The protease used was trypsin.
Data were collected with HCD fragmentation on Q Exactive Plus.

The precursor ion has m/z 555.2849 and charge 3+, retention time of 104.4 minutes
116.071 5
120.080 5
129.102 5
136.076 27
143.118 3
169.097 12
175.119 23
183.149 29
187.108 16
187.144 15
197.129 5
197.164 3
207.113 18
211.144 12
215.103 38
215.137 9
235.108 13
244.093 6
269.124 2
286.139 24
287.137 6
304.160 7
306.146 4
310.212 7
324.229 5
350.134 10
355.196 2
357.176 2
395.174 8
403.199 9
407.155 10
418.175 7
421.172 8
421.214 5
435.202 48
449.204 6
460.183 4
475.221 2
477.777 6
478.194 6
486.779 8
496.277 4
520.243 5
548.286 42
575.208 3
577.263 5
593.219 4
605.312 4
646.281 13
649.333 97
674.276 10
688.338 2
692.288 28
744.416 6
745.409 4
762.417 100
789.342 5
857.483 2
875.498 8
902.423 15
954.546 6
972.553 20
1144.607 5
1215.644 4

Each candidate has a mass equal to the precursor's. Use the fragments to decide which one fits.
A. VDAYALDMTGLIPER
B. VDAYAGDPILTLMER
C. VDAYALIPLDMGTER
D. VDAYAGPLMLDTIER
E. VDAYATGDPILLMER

Result: B, VDAYAGDPILTLMER. Matched b and y ions stand at 8 for A, 19 for B, 8 for C, 9 for D and 10 for E.

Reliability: 99%
Peaks accounted for:
- 175.119: y1
- 304.160: y2
- 435.202: y3
- 548.286: y4
- 649.333: y5
- 762.417: y6
- 875.498: y7
- 972.553: y8
- 486.779: y8++
- 1144.607: y10
- 1215.644: y11
- 215.103: b2
- 286.139: b3
- 449.204: b4
- 520.243: b5
- 577.263: b6
- 692.288: b7
- 789.342: b8
- 902.423: b9
- 287.137: y2-NH3
- 418.175: y3-NH3
- 857.483: y7-H2O
- 954.546: y8-H2O
- 477.777: y8-H2O++
- 674.276: b7-H2O
- 187.108: a2
- 183.149: PI-CO internal
- 187.144: LT-CO internal
- 197.129: LT-H2O internal
- 207.113: AY-CO internal
- 211.144: PI internal
- 215.137: LT internal
- 235.108: AY internal
- 244.093: AGD internal
- 306.146: AYA internal
- 324.229: PIL internal
- 350.134: DAY internal
- 407.155: YAGD internal
- 421.172: DAYA internal
- 475.221: TLME internal
- 136.076: imm(Y)